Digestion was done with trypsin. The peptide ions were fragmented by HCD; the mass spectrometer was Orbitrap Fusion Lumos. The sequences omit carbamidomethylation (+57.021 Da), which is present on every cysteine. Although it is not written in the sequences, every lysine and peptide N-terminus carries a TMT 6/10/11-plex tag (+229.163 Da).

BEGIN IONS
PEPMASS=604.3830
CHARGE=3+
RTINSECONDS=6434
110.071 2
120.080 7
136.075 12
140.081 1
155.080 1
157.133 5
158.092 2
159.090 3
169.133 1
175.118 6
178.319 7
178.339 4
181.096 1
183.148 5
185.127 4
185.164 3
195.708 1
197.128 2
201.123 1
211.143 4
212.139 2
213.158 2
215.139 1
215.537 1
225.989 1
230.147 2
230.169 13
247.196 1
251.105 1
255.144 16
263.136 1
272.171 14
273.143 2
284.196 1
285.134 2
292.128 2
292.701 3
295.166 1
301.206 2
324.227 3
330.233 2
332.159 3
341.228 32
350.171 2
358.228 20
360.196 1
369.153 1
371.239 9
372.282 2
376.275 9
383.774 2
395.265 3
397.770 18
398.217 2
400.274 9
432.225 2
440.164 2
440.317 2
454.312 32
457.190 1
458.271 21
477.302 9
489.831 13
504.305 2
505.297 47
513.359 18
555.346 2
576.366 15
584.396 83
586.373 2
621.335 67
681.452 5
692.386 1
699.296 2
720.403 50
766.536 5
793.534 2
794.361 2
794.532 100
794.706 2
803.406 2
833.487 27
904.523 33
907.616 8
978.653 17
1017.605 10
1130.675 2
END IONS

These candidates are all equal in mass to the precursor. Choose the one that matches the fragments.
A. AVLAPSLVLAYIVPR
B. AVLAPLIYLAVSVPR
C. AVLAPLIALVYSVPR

Option C, AVLAPLIALVYSVPR. Looking at matched b and y ions, we get 9 for A, 14 for B and 17 for C.

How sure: 99%
What each peak is: b(6) (794.532), b(4) (584.396), y(5) (621.335), y(6) (720.403), y(8) (904.523), y(7) (833.487), y(4) (458.271), b(3) (513.359), b(8) (978.653), y(2)-NH3 (255.144), y(2) (272.171), tag ion (230.169), imm. Y (136.075), y(9) (1017.605), y(3) (371.239), b(2) (400.274), b(7) (907.616), y(1) (175.118), a(6) (766.536), internal-LA-CO (157.133), b(5) (681.452), internal-PL-CO (183.148), internal-LA (185.127), internal-PL (211.143), internal-VYS-H2O (332.159), internal-VL-CO (185.164), internal-PLI (324.227), internal-LAPL (395.265), internal-VP (197.128), internal-VYS (350.171), b(1) (301.206), internal-VL (213.158), a(2) (372.282), y(1)-NH3 (158.092), internal-VY (263.136), internal-VLA (284.196), internal-VP-CO (169.133)